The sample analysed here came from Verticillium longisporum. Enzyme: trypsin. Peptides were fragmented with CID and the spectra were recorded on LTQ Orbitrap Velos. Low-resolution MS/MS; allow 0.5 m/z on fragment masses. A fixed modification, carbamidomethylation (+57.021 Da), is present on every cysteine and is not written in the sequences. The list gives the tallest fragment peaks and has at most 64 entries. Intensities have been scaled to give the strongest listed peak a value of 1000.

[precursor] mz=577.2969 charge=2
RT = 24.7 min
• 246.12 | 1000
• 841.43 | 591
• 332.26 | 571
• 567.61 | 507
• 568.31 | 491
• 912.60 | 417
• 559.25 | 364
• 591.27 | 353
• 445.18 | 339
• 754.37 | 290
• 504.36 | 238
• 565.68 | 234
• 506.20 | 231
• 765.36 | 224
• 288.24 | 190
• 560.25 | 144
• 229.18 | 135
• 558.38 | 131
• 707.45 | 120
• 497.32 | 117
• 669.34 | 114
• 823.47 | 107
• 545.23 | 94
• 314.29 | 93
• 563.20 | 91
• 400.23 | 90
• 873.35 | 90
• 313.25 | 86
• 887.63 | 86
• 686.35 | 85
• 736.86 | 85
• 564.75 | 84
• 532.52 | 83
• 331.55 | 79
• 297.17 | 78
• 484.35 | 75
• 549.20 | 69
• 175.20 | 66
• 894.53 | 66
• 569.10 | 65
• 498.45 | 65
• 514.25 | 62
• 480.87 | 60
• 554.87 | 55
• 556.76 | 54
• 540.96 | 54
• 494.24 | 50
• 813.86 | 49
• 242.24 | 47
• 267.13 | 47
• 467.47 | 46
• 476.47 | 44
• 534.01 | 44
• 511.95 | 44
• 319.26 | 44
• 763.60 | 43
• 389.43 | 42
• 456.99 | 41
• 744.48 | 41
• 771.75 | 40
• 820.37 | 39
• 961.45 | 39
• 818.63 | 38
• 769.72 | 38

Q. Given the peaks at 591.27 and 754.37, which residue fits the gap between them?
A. The interval measures 163.10 and matches tyrosine (Y), residue mass 163.06.

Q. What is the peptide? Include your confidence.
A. {"AAVASYSDTLR": "99%"}

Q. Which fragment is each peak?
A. [(175.20, "y1"), (242.24, "b3"), (288.24, "y2"), (313.25, "b4"), (400.23, "b5"), (497.32, "y9-H2O 2+"), (504.36, "y4"), (506.20, "y9 2+"), (545.23, "b6-H2O"), (563.20, "b6"), (568.31, "precursor-H2O 2+"), (591.27, "y5"), (754.37, "y6"), (765.36, "b8"), (823.47, "y7-H2O"), (841.43, "y7"), (894.53, "y8-H2O"), (912.60, "y8"), (961.45, "b10-H2O")]

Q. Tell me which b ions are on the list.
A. b3, b4, b5, b6 and b8.